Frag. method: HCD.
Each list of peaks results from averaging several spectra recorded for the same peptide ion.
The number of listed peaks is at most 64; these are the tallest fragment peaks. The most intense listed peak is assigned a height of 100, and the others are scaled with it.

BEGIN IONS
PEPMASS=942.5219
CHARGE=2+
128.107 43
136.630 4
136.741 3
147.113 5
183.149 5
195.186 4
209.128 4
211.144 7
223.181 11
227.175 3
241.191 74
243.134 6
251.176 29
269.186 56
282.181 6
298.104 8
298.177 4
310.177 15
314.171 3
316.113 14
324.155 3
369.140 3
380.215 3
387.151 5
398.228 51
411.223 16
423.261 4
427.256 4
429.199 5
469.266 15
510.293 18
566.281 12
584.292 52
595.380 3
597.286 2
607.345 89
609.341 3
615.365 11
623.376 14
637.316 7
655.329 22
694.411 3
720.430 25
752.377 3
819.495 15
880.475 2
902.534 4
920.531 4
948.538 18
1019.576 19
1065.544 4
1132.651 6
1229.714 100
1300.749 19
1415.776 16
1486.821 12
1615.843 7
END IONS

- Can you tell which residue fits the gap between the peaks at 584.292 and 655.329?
  The match is alanine (A): gap 71.037, residue mass 71.037.

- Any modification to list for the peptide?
  Modified: yes (acetylation on the N-terminus).

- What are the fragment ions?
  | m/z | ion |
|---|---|
| 128.107 | a1 |
| 147.113 | y1 |
| 183.149 | internal PL-CO |
| 211.144 | internal PL |
| 241.191 | a2 |
| 243.134 | internal LE |
| 251.176 | b2-H2O |
| 269.186 | b2 |
| 282.181 | internal APL |
| 298.104 | internal EAD-H2O |
| 298.177 | internal LPS |
| 310.177 | y2 |
| 314.171 | internal LEA |
| 316.113 | internal EAD |
| 380.215 | b3-H2O |
| 387.151 | internal EADA |
| 398.228 | b3 |
| 411.223 | internal PLAE |
| 423.261 | y3 |
| 429.199 | internal LEAD |
| 469.266 | b4 |
| 510.293 | y4 |
| 566.281 | b5-H2O |
| 584.292 | b5 |
| 607.345 | y5 |
| 615.365 | y11^2+ |
| 623.376 | internal PLAEVL |
| 637.316 | b6-H2O |
| 655.329 | b6 |
| 720.430 | y6 |
| 752.377 | b7 |
| 819.495 | y7 |
| 948.538 | y8 |
| 1019.576 | y9 |
| 1065.544 | b10 |
| 1132.651 | y10 |
| 1229.714 | y11 |
| 1300.749 | y12 |
| 1415.776 | y13 |
| 1486.821 | y14 |
| 1615.843 | y15 |

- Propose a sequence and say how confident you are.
  - (ac)-LLEADAPLAEVLPSIYK: 0.99